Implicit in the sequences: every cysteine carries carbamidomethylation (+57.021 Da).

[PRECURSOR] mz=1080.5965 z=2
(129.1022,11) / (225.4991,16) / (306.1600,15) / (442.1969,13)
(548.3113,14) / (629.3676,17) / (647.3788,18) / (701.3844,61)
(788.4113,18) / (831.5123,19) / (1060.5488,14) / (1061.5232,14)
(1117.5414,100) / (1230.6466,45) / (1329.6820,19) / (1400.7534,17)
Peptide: VIASYLLAVLGGNTSPSAADLK [fairly high, 90%]
Molecular formula: C97H162N24O31
Mass error: -2.5 ppm
Explained intensity: 82%
Bond coverage: 7 of 21
Organism: Solanum lycopersicum
Residues whose order the peaks leave open: V1-L6, G11-T14, P16-K22
Fragment ions:
y1-H2O 129.10
internal-PSAAD 442.20
b6-H2O 629.37
b6 647.38
y7 701.38
y8 788.41
b8 831.51
y12 1117.54
y13 1230.65
y14 1329.68
y15 1400.75

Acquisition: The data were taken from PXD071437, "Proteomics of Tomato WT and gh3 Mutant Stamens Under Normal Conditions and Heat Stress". Species: Solanum lycopersicum. Stamens ground, lysed in SDT buffer, FASP tryptic digestion, nano-UPLC coupled to Q Exactive Plus orbitrap mass spectrometer. Experimental condition: strain: Micro-Tom; material: stamens from 10 mm floral buds. The protein sample was treated with trypsin for digestion.